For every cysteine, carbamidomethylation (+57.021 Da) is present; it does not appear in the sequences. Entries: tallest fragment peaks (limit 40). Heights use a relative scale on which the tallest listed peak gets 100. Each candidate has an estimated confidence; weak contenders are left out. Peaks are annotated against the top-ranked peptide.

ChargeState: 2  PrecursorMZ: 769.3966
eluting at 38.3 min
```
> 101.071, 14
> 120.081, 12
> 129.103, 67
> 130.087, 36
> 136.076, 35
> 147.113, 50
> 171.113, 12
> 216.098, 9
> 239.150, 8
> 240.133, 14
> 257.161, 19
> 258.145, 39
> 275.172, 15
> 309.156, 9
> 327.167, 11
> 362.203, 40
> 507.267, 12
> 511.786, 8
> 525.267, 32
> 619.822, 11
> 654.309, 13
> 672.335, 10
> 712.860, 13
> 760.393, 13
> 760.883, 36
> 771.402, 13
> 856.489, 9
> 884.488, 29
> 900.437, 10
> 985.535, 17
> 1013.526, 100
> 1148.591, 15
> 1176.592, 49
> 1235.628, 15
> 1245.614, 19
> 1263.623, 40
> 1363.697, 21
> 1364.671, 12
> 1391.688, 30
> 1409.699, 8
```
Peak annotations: y1 = 147.113 | y2 = 275.172 | y3 = 362.203 | y4 = 525.267 | y5 = 654.309 | y8++ = 511.786 | y10++ = 619.822 | y12++ = 712.860 | b2 = 171.113 | b6 = 672.335 | b7 = 771.402 | b8 = 884.488 | b9 = 1013.526 | b9++ = 507.267 | b10 = 1176.592 | b11 = 1263.623 | b12 = 1391.688 | y1-H2O = 129.103 | y1-NH3 = 130.087 | y2-H2O = 257.161 | y2-NH3 = 258.145 | b11-H2O = 1245.614 | a8 = 856.489 | a9 = 985.535 | a10 = 1148.591 | a11 = 1235.628 | precursor-H2O++ = 760.393 | precursor-NH3++ = 760.883 | internal SQ = 216.098 | immonium Q = 101.071 | immonium Y = 136.076
Top hit: IGETDRVLEYSQK (99%)
Mods: none; Chemical formula: C66H108N18O24; Calculated monoisotopic mass: 1536.7784 Da; Error: +0.2 ppm; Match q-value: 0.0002; Protein match: Transcriptional regulator, TPR family (CD630_36680, Q181S0); Location: 289-301; Taxon: Clostridioides difficile

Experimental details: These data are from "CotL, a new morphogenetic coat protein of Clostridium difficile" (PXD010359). The sample analysed here came from Clostridioides difficile 630. Experimental condition: strain: 630; material: spores; extract: total spore proteins, urea 8 M. Digestion: trypsin. The spectra come from Q Exactive HF, and fragmentation was by HCD.